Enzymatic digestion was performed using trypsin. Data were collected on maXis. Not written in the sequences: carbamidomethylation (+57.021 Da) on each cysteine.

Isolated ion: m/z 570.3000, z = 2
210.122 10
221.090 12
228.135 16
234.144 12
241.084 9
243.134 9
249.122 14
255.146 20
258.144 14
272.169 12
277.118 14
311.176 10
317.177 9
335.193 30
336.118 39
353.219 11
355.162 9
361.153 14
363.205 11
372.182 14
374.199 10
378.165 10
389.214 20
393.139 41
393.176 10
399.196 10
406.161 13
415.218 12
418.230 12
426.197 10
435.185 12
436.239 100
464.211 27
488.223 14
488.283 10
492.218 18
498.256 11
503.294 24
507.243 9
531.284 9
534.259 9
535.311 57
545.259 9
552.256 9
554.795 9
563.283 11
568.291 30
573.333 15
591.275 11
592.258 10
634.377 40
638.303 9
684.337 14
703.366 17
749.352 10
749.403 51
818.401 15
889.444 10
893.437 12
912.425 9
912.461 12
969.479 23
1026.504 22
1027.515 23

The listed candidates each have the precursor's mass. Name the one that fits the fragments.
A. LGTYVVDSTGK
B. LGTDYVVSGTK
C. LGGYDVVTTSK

Choice C, LGGYDVVTTSK. b and y ion matches: 3 for A, 2 for B and 10 for C.

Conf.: 0.99
Peak labels: 234.144 (y2), 335.193 (y3), 436.239 (y4), 535.311 (y5), 634.377 (y6), 749.403 (y7), 912.461 (y8), 969.479 (y9), 1026.504 (y10), 228.135 (b3), 317.177 (y3-H2O), 418.230 (y4-H2O), 210.122 (b3-H2O), 488.223 (b5-H2O), 336.118 (internal GYD), 378.165 (internal YDV), 393.139 (internal GGYD), 415.218 (internal DVVT), 435.185 (internal GYDV), 1027.515 (y10 13C)